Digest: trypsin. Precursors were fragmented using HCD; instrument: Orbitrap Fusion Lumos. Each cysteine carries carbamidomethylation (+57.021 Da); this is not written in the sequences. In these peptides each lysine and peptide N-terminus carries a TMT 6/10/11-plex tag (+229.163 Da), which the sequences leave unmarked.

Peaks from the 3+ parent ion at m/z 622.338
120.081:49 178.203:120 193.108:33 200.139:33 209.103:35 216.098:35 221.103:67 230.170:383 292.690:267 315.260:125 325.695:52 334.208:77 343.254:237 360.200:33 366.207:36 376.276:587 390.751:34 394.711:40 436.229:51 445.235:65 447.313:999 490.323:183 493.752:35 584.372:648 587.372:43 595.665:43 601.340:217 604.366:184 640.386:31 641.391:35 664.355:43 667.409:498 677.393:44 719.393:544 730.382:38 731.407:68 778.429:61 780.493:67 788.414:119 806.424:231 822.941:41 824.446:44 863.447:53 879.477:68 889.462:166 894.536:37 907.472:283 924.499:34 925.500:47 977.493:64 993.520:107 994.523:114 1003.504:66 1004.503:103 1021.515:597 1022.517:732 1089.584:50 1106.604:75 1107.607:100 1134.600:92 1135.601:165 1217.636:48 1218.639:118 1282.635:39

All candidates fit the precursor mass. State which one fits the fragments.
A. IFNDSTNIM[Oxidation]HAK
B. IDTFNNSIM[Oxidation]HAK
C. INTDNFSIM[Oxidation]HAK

A
How many b and y ions match? 14 for A, 9 for B and 9 for C.

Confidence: high
Labelled peaks:
447.31	y2
1022.52	b7 isotope
584.37	y3
1021.52	b7
376.28	y1
719.39	b4
667.41	y4-CH4SO
230.17	cleaved tag
907.47	b6
292.69	y3^2
343.25	b1
806.42	b5
604.37	b3
490.32	b2
889.46	b6-H2O
315.26	a1
788.41	b5-H2O
994.52	a7 isotope
993.52	a7
1107.61	a8 isotope
1134.60	b8
334.21	y4-CH4SO^2
1106.60	a8
879.48	a6
731.41	y4
780.49	y5-CH4SO
1003.50	b7-H2O
778.43	a5
120.08	imm F
1217.64	b9-CH4SO
894.54	y6-CH4SO
366.21	y4^2
209.10	internal-HA
216.10	internal-TN